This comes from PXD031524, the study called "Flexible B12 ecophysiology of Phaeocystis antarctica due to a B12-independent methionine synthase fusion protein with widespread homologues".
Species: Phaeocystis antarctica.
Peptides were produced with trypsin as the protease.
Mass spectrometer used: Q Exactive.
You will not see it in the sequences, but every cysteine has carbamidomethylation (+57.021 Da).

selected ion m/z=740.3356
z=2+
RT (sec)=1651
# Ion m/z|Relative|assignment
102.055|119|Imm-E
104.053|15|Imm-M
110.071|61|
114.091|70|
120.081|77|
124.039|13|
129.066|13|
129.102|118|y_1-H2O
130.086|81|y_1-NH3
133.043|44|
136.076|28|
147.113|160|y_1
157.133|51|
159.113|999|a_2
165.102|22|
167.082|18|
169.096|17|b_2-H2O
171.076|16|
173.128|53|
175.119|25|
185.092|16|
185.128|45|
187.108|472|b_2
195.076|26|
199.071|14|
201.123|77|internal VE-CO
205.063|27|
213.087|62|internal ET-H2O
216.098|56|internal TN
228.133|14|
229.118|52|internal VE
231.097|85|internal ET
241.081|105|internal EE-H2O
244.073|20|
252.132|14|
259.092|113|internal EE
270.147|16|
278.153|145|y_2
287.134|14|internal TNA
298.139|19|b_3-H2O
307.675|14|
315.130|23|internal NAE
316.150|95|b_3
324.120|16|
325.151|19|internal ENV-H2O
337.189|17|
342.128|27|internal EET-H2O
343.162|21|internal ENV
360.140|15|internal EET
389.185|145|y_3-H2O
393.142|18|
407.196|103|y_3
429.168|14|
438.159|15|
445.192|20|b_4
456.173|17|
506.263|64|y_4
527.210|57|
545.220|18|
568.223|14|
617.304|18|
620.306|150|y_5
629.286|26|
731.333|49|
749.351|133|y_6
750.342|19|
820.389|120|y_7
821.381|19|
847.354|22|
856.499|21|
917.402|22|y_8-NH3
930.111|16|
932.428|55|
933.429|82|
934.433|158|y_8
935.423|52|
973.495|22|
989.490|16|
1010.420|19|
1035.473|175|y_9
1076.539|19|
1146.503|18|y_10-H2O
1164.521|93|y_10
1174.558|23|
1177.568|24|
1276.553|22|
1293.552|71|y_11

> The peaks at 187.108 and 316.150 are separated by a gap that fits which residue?
Gap: 129.042 | Match: glutamate (E) | Residue mass: 129.043

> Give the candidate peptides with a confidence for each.
SVEETNAENVEMK
Posterior probability: 0.99
Other possibilities: -

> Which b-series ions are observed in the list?
b2, b3 and b4.